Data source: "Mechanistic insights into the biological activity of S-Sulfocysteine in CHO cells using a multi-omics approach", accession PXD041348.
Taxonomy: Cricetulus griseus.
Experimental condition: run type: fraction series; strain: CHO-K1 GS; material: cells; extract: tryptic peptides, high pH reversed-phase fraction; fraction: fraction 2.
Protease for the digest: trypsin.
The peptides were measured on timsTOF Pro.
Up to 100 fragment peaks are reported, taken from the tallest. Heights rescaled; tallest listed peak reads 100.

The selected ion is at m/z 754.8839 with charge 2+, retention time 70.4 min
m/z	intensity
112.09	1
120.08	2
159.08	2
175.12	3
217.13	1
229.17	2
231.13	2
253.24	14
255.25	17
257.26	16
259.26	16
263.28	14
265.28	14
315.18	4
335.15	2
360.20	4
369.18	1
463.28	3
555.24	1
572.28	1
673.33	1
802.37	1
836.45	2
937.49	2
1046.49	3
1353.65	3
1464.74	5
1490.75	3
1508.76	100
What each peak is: y1 (175.12) | y3 (360.20) | y5 (572.28) | y6 (673.33) | y7 (802.37) | y9 (1046.49) | b2 (463.28) | b5 (836.45) | b6 (937.49) | y5-NH3 (555.24) | immonium R-NH3 (112.09) | immonium F (120.08)
Call: [TMTpro]-GTPFETPDQGR
Estimated probability: 90%
Runners-up: none
PTMs: a TMTpro tag on the N-terminus | Monoisotopic mass: 1507.7592 Da | Precursor mass error: -3.9 ppm | Explained intensity: 10% | Bonds covered: 6 of 10 | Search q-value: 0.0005 | Observed mass: 1507.753 Da